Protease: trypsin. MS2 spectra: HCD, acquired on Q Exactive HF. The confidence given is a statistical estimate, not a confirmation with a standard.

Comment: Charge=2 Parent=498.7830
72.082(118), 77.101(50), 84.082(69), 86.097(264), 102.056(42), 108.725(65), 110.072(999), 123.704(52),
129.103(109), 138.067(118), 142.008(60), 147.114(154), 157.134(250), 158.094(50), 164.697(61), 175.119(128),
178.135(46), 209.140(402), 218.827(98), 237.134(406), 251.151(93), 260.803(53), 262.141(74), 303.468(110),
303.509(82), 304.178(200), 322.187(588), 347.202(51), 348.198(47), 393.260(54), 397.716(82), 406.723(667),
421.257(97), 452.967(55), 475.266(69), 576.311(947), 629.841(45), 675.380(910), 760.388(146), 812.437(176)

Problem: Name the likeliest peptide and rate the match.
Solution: ALHVTQTAR
Match confidence: high, 99%
Alternatives: none found

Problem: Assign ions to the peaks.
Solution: Imm-V at 72.082, Imm-L/I at 86.097, Imm-H at 110.072, a2 at 157.134, y1-NH3 at 158.094, y1 at 175.119, internal-HV-CO at 209.140, internal-HV at 237.134, internal-LH at 251.151, b3-H2O at 304.178, b3 at 322.187, y3 at 347.202, a4 at 393.260, y7-H2O²⁺ at 397.716, y7²⁺ at 406.723, b4 at 421.257, y4 at 475.266, y5 at 576.311, y6 at 675.380, y7 at 812.437

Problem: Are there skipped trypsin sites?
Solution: No missed sites.

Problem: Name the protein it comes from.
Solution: Large ribosomal subunit protein eL18 (RpL18, Q9VS34), residues 102 to 110.

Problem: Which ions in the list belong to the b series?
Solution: b3 and b4.